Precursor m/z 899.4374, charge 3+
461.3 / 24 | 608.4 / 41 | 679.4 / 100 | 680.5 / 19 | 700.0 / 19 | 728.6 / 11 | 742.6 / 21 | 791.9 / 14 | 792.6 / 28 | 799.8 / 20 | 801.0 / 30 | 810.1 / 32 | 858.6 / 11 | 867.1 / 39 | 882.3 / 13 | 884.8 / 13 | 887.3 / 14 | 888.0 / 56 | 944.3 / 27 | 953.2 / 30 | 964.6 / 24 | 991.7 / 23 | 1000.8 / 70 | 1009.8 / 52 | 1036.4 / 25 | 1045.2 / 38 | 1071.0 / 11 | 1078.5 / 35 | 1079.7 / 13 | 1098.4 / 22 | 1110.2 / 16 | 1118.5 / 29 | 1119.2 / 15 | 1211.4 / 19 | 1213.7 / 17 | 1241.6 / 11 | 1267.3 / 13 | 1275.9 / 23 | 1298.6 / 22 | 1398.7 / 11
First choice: ANAEGLKDWLDGQGYNATIAFNAEK, 99%
Error: +0.9 ppm | Explained intensity: 76% | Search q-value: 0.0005 | Precursor neutral mass: 2695.290 Da | Order not fixed by the main ion series: A1-L6, K7-L10, G12-Q13, A17-T18, N22-A23
Interpreted peaks:
461.3 / 24 "y4" | 608.4 / 41 "y5" | 679.4 / 100 "y6" | 680.5 / 19 "y6 13C" | 700.0 / 19 "b13++" | 728.6 / 11 "b14++" | 742.6 / 21 "y14++" | 791.9 / 14 "none" | 792.6 / 28 "y7" | 799.8 / 20 "y15++" | 801.0 / 30 "b15-H2O++" | 810.1 / 32 "b15++" | 858.6 / 11 "none" | 867.1 / 39 "b16++" | 882.3 / 13 "none" | 884.8 / 13 "none" | 887.3 / 14 "none" | 888.0 / 56 "none" | 944.3 / 27 "none" | 953.2 / 30 "b18++" | 964.6 / 24 "y9" | 991.7 / 23 "none" | 1000.8 / 70 "b19-H2O++" | 1009.8 / 52 "b19++" | 1036.4 / 25 "none" | 1045.2 / 38 "b20++" | 1071.0 / 11 "y19++" | 1078.5 / 35 "y10" | 1079.7 / 13 "none" | 1098.4 / 22 "b10" | 1110.2 / 16 "none" | 1118.5 / 29 "b21++ or y20-H2O++" | 1119.2 / 15 "none" | 1211.4 / 19 "b23++" | 1213.7 / 17 "b11" | 1241.6 / 11 "y11" | 1267.3 / 13 "none" | 1275.9 / 23 "b24++" | 1298.6 / 22 "y12" | 1398.7 / 11 "b13"

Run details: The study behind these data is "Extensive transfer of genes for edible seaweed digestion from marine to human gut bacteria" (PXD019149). Source organism: Bacteroides thetaiotaomicron. Experimental condition: strain: 3731. The proteins were cleaved with trypsin. Setup: LTQ Orbitrap Classic, CID. The fragment scans are low resolution (about ±0.5 m/z).